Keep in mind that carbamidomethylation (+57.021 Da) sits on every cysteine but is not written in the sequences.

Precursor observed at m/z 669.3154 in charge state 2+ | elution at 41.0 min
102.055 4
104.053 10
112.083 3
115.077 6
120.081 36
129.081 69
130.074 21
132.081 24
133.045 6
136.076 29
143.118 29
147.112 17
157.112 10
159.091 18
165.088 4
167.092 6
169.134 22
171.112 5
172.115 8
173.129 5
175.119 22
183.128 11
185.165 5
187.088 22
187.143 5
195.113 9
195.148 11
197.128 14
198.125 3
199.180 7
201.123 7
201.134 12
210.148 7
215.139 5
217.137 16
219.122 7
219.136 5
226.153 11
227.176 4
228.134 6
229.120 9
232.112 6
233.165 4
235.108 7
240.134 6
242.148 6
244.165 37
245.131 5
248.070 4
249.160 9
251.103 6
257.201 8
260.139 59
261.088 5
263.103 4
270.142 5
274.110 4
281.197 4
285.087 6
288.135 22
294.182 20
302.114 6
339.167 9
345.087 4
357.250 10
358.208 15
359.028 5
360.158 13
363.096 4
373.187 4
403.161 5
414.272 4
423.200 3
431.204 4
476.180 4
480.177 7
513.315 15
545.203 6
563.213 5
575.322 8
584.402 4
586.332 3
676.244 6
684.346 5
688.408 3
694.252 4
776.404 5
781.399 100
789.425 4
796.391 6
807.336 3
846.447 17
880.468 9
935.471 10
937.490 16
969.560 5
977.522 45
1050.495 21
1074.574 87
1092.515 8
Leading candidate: TWDSCLSMLPK
Match confidence: 0.99
Modifications: only the fixed ones; Elemental formula: C58H92N14O18S2; Precursor mass error: +0.5 ppm; Intensity explained: 18%
Peak identities: 260.139 a2, 244.165 y2, 288.135 b2, 1050.495 y9, 159.091 imm(W), 147.112 y1, 226.153 y2-18, 357.250 y3, 104.053 imm(M), 935.471 y8, 575.322 y5, 403.161 b3, 688.408 y6

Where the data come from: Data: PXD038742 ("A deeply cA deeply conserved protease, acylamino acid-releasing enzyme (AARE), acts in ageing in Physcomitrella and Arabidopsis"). The sample: organism: Physcomitrella patens. Digestion protease: trypsin. Instrument for these spectra: Q Exactive.